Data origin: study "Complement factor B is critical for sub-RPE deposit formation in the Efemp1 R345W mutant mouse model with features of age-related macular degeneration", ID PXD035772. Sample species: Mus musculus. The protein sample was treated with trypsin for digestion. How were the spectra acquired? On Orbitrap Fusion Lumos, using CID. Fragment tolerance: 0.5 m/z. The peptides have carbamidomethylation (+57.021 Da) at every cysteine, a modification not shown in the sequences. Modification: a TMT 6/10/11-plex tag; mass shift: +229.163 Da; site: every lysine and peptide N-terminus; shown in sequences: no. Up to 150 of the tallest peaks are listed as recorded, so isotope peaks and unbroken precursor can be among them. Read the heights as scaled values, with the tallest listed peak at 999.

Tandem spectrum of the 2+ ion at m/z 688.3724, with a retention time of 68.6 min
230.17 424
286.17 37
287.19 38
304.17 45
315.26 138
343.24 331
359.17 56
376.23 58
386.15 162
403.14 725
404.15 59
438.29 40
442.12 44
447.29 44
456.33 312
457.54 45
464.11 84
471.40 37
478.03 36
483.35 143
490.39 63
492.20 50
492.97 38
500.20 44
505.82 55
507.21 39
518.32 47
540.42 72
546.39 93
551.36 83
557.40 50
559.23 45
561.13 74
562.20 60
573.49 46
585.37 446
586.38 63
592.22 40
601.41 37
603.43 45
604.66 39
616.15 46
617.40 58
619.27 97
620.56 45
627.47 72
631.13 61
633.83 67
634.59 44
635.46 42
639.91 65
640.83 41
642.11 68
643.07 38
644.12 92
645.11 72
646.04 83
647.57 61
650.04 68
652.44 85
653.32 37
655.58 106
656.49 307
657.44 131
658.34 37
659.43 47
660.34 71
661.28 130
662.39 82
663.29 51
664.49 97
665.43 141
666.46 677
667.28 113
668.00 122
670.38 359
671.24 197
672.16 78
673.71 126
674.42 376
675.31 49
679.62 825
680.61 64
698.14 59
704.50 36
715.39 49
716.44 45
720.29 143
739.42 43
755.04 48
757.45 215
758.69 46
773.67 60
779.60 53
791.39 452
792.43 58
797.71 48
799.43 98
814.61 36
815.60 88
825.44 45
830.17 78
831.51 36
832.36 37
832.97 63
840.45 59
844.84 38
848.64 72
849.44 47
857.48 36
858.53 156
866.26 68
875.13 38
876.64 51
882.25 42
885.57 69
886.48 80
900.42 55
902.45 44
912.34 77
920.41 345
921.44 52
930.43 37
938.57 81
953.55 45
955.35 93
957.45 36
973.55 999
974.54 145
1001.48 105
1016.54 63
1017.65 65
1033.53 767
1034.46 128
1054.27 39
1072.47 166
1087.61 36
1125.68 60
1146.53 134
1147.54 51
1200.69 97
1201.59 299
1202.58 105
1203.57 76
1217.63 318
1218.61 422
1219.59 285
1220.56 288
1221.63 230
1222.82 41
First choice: ILEATTDNNR
Reliability: 0.99
Mods: only the fixed ones; Chemical formula: C54[13C]4H99N16[15N]O21; Calculated mass: 1374.7306 Da; From protein: Keratin, type I cytoskeletal 13 (Krt13, P08730); Protein's organism: Mus musculus; Precursor neutral mass: 1374.730 Da
Ions assigned:
a1	315.26
b1	343.24
y3-NH3	386.15
y3	403.14
y3 13C	404.15
b2-H2O	438.29
b2	456.33
y4-H2O	500.20
y4	518.32
a3	557.40
b3	585.37
b3 13C	586.38
y5	619.27
b4	656.49
b4 13C	657.44
prec-H2O++	679.62
y6	720.29
b5-H2O	739.42
b5	757.45
y7	791.39
y7 13C	792.43
b6	858.53
y8	920.41
y8 13C	921.44
b7	973.55
b7 13C	974.54
y9	1033.53
y9 13C	1034.46
b8	1087.61
b9	1201.59
b9 13C	1202.58